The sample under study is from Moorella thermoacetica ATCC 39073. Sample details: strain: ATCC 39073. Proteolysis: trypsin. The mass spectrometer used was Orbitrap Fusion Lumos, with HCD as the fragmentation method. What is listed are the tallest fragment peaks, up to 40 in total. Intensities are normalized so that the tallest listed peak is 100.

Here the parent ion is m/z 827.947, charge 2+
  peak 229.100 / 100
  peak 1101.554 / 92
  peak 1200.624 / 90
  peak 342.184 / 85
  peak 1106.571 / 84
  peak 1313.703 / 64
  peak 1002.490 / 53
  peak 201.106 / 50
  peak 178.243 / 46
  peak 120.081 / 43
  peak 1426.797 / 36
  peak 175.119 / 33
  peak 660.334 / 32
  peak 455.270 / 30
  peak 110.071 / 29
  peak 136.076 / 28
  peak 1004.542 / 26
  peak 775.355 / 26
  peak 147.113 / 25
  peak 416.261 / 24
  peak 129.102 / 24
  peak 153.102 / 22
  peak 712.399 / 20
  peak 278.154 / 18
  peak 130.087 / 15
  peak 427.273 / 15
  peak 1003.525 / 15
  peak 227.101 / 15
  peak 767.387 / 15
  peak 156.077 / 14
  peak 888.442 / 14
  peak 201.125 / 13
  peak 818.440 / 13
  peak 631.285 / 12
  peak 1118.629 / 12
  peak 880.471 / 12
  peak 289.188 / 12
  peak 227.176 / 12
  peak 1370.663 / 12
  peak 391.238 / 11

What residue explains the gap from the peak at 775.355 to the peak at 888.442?
The distance between the peaks is 113.087, which fits the residue mass of leucine or isoleucine (L/I), 113.084.

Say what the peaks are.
{"b2": 229.100, "y9": 1101.554, "y10": 1200.624, "b3": 342.184, "y11": 1313.703, "y8": 1002.490, "a2": 201.106, "y12": 1426.797, "y1": 175.119, "y5": 660.334, "b4": 455.270, "y6": 775.355, "y3": 416.261, "a4": 427.273, "y7": 888.442, "II internal": 227.176}

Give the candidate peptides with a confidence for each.
- PMIIVVNIDEDQLR: 99%

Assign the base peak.
The signal at m/z 229.100 is annotated b2: the first 2 residues (PM), charge 1+.

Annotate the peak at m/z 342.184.
For m/z 342.184, the assignment is b3: the first 3 residues (PMI), charge 1+.

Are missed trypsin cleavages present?
No.

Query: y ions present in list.
y1, y3, y5, y6, y7, y8, y9, y10, y11 and y12.